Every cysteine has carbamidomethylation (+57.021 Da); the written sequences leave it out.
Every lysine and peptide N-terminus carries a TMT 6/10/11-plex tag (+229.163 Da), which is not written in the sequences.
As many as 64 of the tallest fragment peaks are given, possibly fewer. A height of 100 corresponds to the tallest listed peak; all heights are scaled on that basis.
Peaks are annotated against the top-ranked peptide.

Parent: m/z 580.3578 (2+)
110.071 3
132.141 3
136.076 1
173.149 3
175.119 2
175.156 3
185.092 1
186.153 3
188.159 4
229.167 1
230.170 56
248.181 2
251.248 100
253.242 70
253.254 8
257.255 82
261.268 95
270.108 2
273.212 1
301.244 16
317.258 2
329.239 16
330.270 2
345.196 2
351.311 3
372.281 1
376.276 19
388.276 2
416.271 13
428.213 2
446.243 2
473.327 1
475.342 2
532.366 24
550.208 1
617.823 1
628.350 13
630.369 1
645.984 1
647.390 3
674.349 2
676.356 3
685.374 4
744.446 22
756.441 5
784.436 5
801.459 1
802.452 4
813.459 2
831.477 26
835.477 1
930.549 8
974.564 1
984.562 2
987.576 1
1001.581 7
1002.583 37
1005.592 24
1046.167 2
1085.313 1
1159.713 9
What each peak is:
mz,ion
230.170,tag ion
270.108,internal PDG
301.244,a1
329.239,b1
376.276,y1
388.276,a2
416.271,b2
475.342,y2
532.366,y3
628.350,b4
630.369,y4-17
647.390,y4
685.374,b5
744.446,y5
756.441,a6
784.436,b6
813.459,y6-18
831.477,y6
1159.713,precursor
Peptide candidates:
  VSPDGVK (very strong, 99%)
Bond coverage: 6 of 6 | Protein match: FAS1 domain-containing protein (MGAL_10B041564, A0A8B6F6T7) | Location: 258-264 | Organism: Mytilus galloprovincialis | Neutral mass: 1158.701 Da

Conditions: Organism(s): Mytilus galloprovincialis. Sample conditions: run type: fraction series; material: gills; mixed conditions: control, solvent control (acetone) and TDCPP 10 µg/L at 7 and 28 days; extract: high pH reversed-phase peptide fraction; fraction: fraction 4. Proteins were proteolysed with trypsin. Acquired on LTQ Orbitrap Elite.